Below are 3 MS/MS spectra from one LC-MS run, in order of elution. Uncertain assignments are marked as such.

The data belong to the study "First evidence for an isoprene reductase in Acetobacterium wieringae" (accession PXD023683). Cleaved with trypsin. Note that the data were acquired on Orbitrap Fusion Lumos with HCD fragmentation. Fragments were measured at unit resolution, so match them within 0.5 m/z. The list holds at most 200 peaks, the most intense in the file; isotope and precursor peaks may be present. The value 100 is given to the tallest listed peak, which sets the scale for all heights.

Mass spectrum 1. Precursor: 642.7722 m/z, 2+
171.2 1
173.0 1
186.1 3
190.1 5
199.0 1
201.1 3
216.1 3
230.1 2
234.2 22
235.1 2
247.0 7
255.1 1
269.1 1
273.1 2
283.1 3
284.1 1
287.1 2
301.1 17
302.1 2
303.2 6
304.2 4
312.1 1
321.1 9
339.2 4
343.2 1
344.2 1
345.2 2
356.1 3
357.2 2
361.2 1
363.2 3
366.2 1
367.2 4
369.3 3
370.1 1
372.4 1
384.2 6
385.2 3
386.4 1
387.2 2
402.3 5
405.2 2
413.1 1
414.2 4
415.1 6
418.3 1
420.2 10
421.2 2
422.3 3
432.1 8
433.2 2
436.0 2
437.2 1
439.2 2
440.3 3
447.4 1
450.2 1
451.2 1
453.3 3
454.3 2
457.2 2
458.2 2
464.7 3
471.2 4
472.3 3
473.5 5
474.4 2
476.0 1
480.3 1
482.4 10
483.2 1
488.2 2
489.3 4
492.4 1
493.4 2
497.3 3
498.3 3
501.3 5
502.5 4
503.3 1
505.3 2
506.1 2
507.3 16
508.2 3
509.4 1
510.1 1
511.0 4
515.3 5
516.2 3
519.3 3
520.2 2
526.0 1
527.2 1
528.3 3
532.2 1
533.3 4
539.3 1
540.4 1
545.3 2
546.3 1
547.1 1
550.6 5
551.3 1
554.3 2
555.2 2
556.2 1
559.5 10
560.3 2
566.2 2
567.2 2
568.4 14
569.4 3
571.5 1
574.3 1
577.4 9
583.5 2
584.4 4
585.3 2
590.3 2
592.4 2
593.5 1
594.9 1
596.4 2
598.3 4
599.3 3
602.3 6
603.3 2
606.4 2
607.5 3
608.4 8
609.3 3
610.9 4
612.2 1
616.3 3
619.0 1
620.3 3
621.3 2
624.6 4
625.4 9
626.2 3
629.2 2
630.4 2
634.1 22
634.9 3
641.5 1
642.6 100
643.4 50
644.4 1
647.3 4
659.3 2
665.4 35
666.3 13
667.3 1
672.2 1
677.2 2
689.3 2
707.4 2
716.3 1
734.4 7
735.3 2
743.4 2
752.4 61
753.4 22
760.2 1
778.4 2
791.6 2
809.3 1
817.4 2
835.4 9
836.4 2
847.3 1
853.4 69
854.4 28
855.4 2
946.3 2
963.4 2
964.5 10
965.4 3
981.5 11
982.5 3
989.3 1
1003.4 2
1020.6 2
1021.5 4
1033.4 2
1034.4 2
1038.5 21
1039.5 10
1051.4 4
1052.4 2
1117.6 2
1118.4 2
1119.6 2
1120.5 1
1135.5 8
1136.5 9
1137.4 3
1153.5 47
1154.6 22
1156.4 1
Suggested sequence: MN[Deamidated]GQTSGTSGESK
ID confidence: near certain
Share of listed intensity explained: 55%; Cleavages seen: 11 of 12; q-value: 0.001; Residues the ladder does not order: S12-K13
Fragment assignments: 853.4 y_9, 752.4 y_8, 1153.5 y_12, 665.4 y_7, 854.4 y_9+i, 234.2 y_2, 753.4 y_8+i, 634.1 precursor-H2O^2, 1154.6 y_12+i, 1038.5 y_11, 507.3 y_5, 568.4 y_12-H2O^2, 666.3 y_7+i, 981.5 y_10, 420.2 y_4, 482.4 y_10-H2O^2, 964.5 y_10-NH3, 1039.5 y_11+i, 835.4 y_9-H2O, 1136.5 y_12-NH3, 577.4 y_12^2, 608.4 y_6, 1135.5 y_12-H2O, 432.1 b_4, 734.4 y_8-H2O, 247.0 b_2, 602.3 b_6-H2O, 415.1 b_4-NH3, 515.3 b_5-H2O, 1021.5 y_11-NH3, 414.2 b_4-H2O, 489.3 y_5-H2O, 1051.4 b_11, 533.3 b_5, 647.3 y_7-H2O, 965.4 y_10-NH3+i, 363.2 y_3, 620.3 b_6, 508.2 y_5+i, 609.3 y_6+i, 982.5 y_10+i, 1137.4 y_12-NH3+i, 677.2 b_7, 1052.4 b_11+i, 659.3 b_7-H2O, 287.1 b_3-NH3, 603.3 b_6-H2O+i, 421.2 y_4+i, 778.4 b_8, 1034.4 b_11-NH3, 1033.4 b_11-H2O, 230.1 b_2-NH3, 345.2 y_3-H2O, 433.2 b_4+i, 505.3 a_5, 590.3 y_6-H2O

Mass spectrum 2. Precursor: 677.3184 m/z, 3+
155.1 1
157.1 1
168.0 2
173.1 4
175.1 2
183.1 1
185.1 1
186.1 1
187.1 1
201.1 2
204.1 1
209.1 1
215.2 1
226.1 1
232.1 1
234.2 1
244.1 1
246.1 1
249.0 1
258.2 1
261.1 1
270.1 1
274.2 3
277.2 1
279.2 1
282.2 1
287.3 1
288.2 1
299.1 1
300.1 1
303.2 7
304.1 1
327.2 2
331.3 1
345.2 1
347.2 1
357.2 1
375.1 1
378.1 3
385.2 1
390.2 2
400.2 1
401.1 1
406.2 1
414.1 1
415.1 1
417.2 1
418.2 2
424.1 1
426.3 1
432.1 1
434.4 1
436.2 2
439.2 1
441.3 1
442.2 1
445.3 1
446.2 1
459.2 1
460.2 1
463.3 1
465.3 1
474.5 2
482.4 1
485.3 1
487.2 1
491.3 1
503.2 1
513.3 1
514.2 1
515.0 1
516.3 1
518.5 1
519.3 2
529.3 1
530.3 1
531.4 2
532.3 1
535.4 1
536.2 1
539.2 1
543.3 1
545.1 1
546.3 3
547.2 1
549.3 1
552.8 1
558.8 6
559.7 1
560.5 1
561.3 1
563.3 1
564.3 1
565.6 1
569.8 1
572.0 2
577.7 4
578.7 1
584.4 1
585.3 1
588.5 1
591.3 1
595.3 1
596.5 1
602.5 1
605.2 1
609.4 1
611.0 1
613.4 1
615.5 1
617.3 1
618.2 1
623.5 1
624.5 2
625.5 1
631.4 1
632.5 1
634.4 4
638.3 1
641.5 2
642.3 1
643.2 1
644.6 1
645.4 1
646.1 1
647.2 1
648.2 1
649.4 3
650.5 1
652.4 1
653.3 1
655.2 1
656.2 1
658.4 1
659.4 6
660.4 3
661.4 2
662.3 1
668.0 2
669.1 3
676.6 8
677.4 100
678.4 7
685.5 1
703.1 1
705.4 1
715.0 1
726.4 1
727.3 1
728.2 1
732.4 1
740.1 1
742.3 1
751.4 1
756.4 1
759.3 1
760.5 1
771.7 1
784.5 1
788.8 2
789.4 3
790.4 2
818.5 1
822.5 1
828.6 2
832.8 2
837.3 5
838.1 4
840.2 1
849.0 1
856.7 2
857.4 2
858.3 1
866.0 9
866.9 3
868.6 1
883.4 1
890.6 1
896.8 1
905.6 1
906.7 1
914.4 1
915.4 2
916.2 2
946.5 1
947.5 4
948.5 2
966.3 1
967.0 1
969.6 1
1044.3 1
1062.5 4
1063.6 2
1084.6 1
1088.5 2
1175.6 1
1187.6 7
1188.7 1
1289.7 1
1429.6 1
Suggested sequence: VTVGPGDDNIDGTGAN[Deamidated]KDQR
ID confidence: very likely
Share of listed intensity explained: 20%; Cleavages seen: 17 of 19; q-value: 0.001; Residues the ladder does not order: V1-T2, P5-G6
Fragment assignments: 866.0 y_17^2, 303.2 y_2, 558.8 y_16^3, 837.3 y_16^2, 577.7 y_17^3, 947.5 y_9, 1062.5 y_10, 173.1 a_2, 789.4 y_7, 546.3 y_4, 201.1 b_2, 418.2 y_3, 948.5 y_9+i, 915.4 y_18^2, 1063.6 y_10+i, 175.1 y_1, 790.4 y_7+i, 282.2 b_3-H2O, 760.5 y_14^2, 183.1 b_2-H2O, 703.1 y_13^2, 547.2 y_4+i, 732.4 y_6, 645.4 y_12^2, 1289.7 y_12, 588.5 y_11^2, 890.6 y_8, 1175.6 y_11, 157.1 y_1-H2O, 357.2 b_4, 529.3 y_4-NH3, 685.5 b_15^2, 400.2 y_3-H2O

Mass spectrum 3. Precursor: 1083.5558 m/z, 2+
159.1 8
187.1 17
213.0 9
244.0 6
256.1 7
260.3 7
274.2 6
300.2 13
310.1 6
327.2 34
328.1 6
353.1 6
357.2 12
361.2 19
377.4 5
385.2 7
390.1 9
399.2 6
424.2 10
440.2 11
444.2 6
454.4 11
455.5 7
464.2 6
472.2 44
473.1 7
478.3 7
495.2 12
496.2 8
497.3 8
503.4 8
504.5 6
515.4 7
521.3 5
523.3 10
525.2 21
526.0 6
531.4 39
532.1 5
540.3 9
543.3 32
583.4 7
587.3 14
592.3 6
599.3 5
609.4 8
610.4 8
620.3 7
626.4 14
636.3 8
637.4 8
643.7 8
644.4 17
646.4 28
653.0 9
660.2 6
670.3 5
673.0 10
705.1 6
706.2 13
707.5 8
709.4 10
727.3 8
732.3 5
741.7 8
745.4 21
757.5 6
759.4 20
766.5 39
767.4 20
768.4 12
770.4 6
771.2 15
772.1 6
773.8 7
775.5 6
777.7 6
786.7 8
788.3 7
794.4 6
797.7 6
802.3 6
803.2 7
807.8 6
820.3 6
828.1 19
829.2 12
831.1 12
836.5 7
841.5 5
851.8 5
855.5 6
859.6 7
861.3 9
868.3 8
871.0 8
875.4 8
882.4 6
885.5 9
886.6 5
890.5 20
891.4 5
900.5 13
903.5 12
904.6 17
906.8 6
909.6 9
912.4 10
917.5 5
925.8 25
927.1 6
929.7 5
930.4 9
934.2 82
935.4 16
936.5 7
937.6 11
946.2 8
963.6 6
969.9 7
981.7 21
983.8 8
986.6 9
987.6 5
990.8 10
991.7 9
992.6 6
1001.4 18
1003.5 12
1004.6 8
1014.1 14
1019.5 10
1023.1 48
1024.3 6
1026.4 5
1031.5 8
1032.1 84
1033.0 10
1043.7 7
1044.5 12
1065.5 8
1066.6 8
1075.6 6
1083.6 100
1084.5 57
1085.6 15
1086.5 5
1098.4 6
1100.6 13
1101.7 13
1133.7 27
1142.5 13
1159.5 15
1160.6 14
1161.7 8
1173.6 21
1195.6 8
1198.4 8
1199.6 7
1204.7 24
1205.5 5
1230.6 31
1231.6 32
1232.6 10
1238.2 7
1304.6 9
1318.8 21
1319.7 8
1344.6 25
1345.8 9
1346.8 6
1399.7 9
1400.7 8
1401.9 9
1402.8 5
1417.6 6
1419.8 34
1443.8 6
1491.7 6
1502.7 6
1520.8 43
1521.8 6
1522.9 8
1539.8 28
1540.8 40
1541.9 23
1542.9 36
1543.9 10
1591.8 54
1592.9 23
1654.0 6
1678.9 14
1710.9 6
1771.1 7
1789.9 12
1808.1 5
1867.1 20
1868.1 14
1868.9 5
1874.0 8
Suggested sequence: SVLPDNPVLAQQ[Deamidated]HPEYMVK
ID confidence: likely
Also possible: SVLPDNPVLAQ[Deamidated]QHPEYMVK [long shot]
Fragment assignments, taking the likeliest candidate: 934.2 y_16^2, 1540.8 y_13, 766.5 y_6, 1231.6 y_10, 1344.6 y_11, 1541.9 y_13+i, 767.4 y_6+i, 1867.1 y_16, 828.1 y_14^2, 187.1 b_2, 771.2 y_13^2, 1868.1 y_16+i, 626.4 b_6, 1142.5 y_9-H2O, 300.2 b_3, 1789.9 b_16, 903.5 y_7, 673.0 y_11^2, 523.3 y_4-NH3, 1232.6 y_10+i, 885.5 y_15^2 or y_7-H2O, 540.3 y_4, 1345.8 y_11+i, 159.1 a_2, 609.4 b_6-NH3, 1443.8 y_12, 794.4 a_8, 917.5 b_9-H2O, 377.4 y_3